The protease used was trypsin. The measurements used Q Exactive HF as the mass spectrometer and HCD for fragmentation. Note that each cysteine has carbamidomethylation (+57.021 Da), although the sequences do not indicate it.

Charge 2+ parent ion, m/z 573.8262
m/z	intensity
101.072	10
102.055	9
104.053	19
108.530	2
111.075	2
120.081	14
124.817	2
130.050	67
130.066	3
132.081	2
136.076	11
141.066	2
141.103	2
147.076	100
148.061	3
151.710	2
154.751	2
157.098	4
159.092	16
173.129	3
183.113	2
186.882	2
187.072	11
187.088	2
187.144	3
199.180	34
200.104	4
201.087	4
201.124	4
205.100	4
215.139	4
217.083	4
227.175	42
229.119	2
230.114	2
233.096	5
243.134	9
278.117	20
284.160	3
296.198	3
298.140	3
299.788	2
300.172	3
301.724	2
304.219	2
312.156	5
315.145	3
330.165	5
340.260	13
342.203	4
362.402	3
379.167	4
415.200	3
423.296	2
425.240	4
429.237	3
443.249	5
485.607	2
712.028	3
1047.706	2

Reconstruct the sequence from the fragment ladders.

The precursor sits at m/z 573.8262 with charge 2+, so the neutral mass is 1145.638 Da.

The y ions, taken from the C-terminus, build up from water plus a proton (19.018):
y1 147.076: +128.058 = Q
y2 278.117: +131.041 = M
y3 379.167: +101.050 = T
How far from the last y ion to MH+? 767.48 = an unassigned stretch

Starting from a proton (1.007), the b series reads from the N-terminus:
b2 227.175: +226.168 = a mass that would fit L/I + L/I
b3 340.260: +113.085 = L/I

Across the two ladders, b 340.260 to the complement of y 379.167: 428.23 = an unassigned stretch

These steps get as far as [226.168]L[428.23]TMQ, leaving the gaps open. I and L are not distinguished.

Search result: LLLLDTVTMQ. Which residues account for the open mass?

LL accounts for the 226.168 gap (calc. 226.168).
LDTV accounts for the 428.23 gap (calc. 428.227).
Peptide mass: 1145.637 Da (calculated).

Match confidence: 95%
Annotated peaks: 147.076 = y1; 278.117 = y2; 379.167 = y3; 227.175 = b2; 340.260 = b3; 130.050 = y1-NH3; 199.180 = a2; 173.129 = internal-TV-CO; 183.113 = internal-TV-H2O; 201.124 = internal-TV; 205.100 = internal-TM-CO; 217.083 = internal-DT; 229.119 = internal-LD; 233.096 = internal-TM; 312.156 = internal-LDT-H2O; 330.165 = internal-LDT; 342.203 = internal-LLD; 429.237 = internal-LDTV; 443.249 = internal-LLDT; 101.072 = imm(Q); 104.053 = imm(M)